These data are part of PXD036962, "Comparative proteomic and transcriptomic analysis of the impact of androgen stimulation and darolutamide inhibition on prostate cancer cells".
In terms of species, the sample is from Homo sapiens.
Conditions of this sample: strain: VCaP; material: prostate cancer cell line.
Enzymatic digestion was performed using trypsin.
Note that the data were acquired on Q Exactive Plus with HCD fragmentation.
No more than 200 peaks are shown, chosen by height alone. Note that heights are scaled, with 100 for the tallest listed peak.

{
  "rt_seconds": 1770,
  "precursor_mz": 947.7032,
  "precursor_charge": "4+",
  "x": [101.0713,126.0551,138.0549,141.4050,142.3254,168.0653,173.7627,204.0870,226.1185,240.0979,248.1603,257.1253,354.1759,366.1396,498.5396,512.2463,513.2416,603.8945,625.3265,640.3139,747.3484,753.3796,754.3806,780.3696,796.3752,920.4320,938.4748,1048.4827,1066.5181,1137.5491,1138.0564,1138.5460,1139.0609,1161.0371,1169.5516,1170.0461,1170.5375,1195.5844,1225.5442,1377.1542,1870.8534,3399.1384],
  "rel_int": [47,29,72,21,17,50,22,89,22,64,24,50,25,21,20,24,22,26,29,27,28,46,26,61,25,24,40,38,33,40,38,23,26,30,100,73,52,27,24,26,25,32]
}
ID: IPQGTQQGQQQQQPQQQQHPSQHVM[+15.9949]QYTNAATK
Estimated confidence: probable, 90%
Molecular formula: C157H247N53O55S
Error: -1.2 ppm
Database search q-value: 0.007
Taxon: Homo sapiens
Order not shown by the fragments: I1-Q6, G8-Q9, P14-H19, P20-Q22, H23-A31, T32-K33
Ions assigned: 248.1603: y(2) | 640.3139: y(11)++ | 796.3752: y(14)++ | 1169.5516: y(20)++ | 625.3265: b(6) | 753.3796: b(7) | 938.4748: b(9) | 1066.5181: b(10) | 513.2416: y(9)-H2O++ | 920.4320: y(16)-NH3++ | 1048.4827: y(18)-NH3++ | 1137.5491: y(20)-CH4SO++ | 1161.0371: y(20)-NH3++ | 257.1253: internal NAA | 354.1759: internal QQP | 512.2463: internal PQGTQ | 747.3484: internal PQQQQH | 101.0713: immonium Q | 754.3806: b(7) iso1 | 1138.0564: y(20)-CH4SO++ iso1 | 1170.0461: y(20)++ iso1 | 1170.5375: y(20)++ iso2